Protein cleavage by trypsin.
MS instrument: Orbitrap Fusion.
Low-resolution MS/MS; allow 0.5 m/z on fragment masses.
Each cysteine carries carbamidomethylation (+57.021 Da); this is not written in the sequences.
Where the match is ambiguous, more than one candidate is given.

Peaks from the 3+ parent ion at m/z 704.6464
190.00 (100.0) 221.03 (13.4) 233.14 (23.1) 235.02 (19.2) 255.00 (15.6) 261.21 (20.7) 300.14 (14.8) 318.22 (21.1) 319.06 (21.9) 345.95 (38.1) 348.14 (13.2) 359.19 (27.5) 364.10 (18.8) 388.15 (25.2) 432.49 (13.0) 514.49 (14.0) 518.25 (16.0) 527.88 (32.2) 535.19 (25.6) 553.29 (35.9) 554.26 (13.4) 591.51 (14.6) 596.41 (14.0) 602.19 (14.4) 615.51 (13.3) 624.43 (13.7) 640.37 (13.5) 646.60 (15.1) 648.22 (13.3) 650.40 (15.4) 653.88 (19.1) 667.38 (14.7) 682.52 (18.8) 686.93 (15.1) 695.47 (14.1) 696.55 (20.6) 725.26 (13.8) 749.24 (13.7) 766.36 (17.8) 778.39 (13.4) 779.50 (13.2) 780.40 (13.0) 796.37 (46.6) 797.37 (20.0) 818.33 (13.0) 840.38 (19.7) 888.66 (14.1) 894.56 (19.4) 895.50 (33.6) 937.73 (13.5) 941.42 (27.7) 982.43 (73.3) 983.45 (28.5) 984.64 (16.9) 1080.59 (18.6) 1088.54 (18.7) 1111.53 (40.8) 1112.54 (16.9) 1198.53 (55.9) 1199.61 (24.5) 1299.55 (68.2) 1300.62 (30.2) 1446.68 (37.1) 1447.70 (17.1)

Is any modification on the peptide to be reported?
Yes - acetylation on the N-terminus and oxidation on M1.

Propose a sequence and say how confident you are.
1) [+42.0106]-M[+15.9949]ESFLFTSESVNEGHPDK (99%)

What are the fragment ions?
190.00 = b1 | 319.06 = b2 | 359.19 = y3 | 388.15 = b3-H2O | 535.19 = b4-H2O or y5-H2O | 553.29 = y5 | 554.26 = y5 isotope | 648.22 = b5-H2O | 650.40 = y12(2+) | 778.39 = y7-H2O | 796.37 = y7 | 797.37 = y7 isotope | 895.50 = y8 | 982.43 = y9 | 1111.53 = y10 | 1112.54 = y10 isotope | 1198.53 = y11 | 1199.61 = y11 isotope | 1299.55 = y12 | 1300.62 = y12 isotope | 1446.68 = y13 | 1447.70 = y13 isotope

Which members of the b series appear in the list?
b1 and b2.